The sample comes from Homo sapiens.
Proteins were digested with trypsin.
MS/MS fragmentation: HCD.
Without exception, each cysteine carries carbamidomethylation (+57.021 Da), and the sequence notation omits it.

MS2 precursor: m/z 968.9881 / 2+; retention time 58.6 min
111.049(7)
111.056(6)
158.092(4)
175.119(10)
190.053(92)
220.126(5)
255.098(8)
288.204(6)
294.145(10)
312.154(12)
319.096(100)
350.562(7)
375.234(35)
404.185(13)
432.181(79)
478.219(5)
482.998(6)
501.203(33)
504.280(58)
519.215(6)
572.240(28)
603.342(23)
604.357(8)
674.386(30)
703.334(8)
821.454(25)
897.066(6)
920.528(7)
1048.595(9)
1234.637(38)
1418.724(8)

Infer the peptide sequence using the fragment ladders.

The precursor, m/z 968.9881 with charge state 2+, has neutral mass 1935.962 Da.

In the y series, reading runs from the C-terminus and begins at water plus a proton (19.018):
y1 175.119: +156.101 = R
y2 288.204: +113.085 = L/I
y3 375.234: +87.030 = S
y4 504.280: +129.046 = E
y5 603.342: +99.062 = V
y6 674.386: +71.044 = A
y7 821.454: +147.068 = F
y8 920.528: +99.074 = V
y9 1048.595: +128.067 = Q
Going from the last y ion to the whole peptide (MH+): 888.37 = a gap, not read here

b series, read from the N-terminus, beginning at a proton (1.007):
b1 190.053: +189.046 = M(+15.99) with the terminal +42.01
b2 319.096: +129.043 = E
b3 432.181: +113.085 = L/I
b4 519.215: +87.034 = S
b6 703.334: +184.119 = possibly A + L/I

Given the precursor mass, the b ion at 703.334 and the y ion at 1048.595 break bonds that are 186.05 apart: possibly A + D, or E + G

Reading, N- to C-terminus: [Acetyl]-M[Oxidation]ELS<184.119><186.05>QVFAVESLR (unresolved stretches are given as masses). Read L as L or I.

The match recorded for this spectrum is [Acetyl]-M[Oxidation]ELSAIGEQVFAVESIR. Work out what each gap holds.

Gap 184.119 -> AI (184.121)
Gap 186.05 -> GE (186.064)
The whole peptide comes to 1935.961 Da, against 1935.962 measured.

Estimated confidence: 99%
Assigned peaks: 158.092 y1-17, 175.119 y1, 190.053 b1, 255.098 b2-64, 288.204 y2, 319.096 b2, 375.234 y3, 404.185 a3, 432.181 b3, 501.203 b4-18, 504.280 y4, 519.215 b4, 572.240 b5-18, 603.342 y5, 674.386 y6, 703.334 b6, 821.454 y7, 920.528 y8, 1048.595 y9, 1234.637 y11